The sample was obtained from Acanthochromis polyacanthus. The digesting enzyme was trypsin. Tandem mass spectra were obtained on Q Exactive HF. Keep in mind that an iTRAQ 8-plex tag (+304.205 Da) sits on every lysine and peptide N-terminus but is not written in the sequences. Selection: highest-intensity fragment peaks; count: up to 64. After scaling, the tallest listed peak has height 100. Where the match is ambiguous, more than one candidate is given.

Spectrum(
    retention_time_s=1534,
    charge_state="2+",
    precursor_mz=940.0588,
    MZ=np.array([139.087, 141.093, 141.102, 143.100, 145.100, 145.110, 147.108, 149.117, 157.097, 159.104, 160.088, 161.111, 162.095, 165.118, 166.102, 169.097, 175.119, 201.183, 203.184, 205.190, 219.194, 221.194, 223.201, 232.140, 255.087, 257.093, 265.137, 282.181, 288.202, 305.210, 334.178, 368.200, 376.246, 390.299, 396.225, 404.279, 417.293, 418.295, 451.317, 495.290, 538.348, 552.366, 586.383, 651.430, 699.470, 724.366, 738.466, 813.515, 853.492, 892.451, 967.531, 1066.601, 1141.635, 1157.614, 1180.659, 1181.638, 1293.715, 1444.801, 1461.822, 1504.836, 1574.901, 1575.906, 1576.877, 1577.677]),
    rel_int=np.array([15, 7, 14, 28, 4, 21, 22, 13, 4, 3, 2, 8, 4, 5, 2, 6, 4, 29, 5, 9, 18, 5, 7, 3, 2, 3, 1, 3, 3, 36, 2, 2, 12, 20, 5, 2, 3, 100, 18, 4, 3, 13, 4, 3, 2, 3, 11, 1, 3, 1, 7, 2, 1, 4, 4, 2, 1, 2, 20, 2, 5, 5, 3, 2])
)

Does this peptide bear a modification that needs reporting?
None.

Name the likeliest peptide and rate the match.
- IPAINVNDSVTK	99%

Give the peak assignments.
[(418.30, "b1"), (305.21, "whole tag"), (390.30, "a1"), (1461.82, "y11"), (451.32, "y1"), (552.37, "y2"), (738.47, "y4"), (967.53, "y6"), (396.23, "internal-PAIN"), (1180.66, "y8"), (586.38, "b3"), (495.29, "internal-PAINV"), (651.43, "y3"), (853.49, "y5"), (282.18, "internal-PAI"), (1444.80, "y11-NH3"), (1066.60, "y7"), (699.47, "b4"), (1141.64, "b8"), (1293.72, "y9"), (813.52, "b5")]

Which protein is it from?
adenosylhomocysteinase (A0A3Q1GSM9), residues 176 to 187.

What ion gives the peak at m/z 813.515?
m/z 813.515, ion b5, the first 5 residues (IPAIN), charge 1+.

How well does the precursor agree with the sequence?
The m/z calculates to 940.0591, so the error is -0.3 ppm.